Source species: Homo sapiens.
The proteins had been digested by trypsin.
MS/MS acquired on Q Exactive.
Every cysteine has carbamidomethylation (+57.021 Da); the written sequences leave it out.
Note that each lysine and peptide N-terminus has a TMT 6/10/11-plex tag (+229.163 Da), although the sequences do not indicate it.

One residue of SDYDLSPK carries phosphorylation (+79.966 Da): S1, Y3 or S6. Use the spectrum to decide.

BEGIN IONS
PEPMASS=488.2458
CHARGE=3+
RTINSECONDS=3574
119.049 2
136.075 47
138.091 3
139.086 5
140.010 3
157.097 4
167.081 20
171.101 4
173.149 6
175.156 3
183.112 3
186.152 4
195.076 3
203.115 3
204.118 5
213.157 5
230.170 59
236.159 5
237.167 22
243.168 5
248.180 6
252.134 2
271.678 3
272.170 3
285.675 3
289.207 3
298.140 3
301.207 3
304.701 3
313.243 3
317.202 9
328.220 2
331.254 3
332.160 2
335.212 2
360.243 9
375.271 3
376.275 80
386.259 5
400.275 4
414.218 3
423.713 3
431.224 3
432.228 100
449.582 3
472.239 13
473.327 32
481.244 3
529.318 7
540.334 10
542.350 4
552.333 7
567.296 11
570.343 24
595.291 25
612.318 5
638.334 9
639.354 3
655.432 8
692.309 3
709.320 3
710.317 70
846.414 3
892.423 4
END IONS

When tested against b3 at 595.291 and b4 at 710.317, the placement at S6 holds and the placement at Y3 does not. On the basis of b2 at 432.228, b3 at 595.291 and b4 at 710.317, the site that fits is S6, not S1. S6 is the modified position, so the peptide reads SDYDLS[+79.9663]PK.

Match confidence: 0.99
Fragment matches:
- 136.08: imm(Y)
- 230.17: cleaved tag
- 237.17: y2++
- 271.68: y3-H3PO4++
- 289.21: a1
- 317.20: b1
- 328.22: y4-H3PO4++
- 376.28: y1
- 414.22: b2-H2O
- 432.23: b2
- 473.33: y2
- 542.35: y3-H3PO4
- 567.30: a3
- 595.29: b3
- 655.43: y4-H3PO4
- 692.31: b4-H2O
- 710.32: b4
- 892.42: b6-H3PO4